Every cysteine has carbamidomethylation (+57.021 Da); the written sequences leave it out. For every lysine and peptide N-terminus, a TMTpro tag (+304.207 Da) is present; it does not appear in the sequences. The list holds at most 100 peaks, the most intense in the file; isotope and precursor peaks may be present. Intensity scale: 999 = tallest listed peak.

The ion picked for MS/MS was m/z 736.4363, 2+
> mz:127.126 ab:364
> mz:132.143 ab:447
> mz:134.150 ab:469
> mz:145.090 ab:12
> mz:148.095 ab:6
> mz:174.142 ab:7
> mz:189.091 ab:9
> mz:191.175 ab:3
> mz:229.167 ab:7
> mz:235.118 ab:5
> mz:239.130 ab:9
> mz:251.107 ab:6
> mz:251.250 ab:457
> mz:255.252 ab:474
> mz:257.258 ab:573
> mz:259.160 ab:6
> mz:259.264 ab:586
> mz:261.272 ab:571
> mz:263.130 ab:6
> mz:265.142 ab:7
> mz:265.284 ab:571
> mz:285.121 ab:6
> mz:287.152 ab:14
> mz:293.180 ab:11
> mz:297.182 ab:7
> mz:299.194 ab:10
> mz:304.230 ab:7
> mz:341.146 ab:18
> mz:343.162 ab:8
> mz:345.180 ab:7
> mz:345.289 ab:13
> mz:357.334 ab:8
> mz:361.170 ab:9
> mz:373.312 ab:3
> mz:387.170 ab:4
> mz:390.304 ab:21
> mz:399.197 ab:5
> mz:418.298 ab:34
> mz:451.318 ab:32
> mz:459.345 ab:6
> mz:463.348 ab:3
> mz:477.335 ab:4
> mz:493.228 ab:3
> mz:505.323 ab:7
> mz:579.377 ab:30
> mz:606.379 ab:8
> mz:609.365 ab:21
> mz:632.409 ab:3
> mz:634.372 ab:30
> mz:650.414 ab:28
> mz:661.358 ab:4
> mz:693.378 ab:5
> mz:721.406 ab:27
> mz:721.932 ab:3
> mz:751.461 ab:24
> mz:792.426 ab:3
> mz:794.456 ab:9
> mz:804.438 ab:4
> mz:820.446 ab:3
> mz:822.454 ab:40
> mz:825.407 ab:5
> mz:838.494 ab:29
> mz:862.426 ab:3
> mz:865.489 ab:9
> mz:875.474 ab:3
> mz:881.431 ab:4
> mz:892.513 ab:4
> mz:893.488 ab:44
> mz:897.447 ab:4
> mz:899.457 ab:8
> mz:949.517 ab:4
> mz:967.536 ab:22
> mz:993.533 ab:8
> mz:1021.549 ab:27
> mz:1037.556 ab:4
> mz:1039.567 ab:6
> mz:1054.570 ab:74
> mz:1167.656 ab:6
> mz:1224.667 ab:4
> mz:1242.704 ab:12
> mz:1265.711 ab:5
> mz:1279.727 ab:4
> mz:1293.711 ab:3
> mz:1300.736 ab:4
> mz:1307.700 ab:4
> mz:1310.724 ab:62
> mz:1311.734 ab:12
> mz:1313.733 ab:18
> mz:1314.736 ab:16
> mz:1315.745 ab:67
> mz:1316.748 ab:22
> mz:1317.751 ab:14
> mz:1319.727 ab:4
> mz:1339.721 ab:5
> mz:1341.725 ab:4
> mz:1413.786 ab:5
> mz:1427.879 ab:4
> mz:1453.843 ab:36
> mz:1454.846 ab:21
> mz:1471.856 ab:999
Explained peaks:
451.318  y1+
579.377  y2+
650.414  y3+
751.461  y4+
838.494  y5+
967.536  y6+
1054.570  y7+
418.298  b1+
634.372  b3+
721.406  b4+
822.454  b5+
893.488  b6+
1021.549  b7+
949.517  y6-H2O+
804.438  b5-H2O+
875.474  b6-H2O+
390.304  a1+
477.335  a2+
606.379  a3+
794.456  a5+
865.489  a6+
1471.856  precursor+
127.126  reporter
132.143  reporter
134.150  reporter
Putative peptide: ISESTAQK - high
Mods: only the fixed ones
Monoisotopic mass: 1470.8539 Da
Error: +2.8 ppm
Intensity explained: 42%
Cleavages seen: 7 of 7
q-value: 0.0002
Order not fixed by the main ion series: none

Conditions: Sampled organism(s): Cricetulus griseus. Experimental condition: run type: fraction series; strain: CHO-K1 GS; material: cells; extract: tryptic peptides, high pH reversed-phase fraction; fraction: fraction 2. The digestion used trypsin. Mass spectrometer: timsTOF Pro.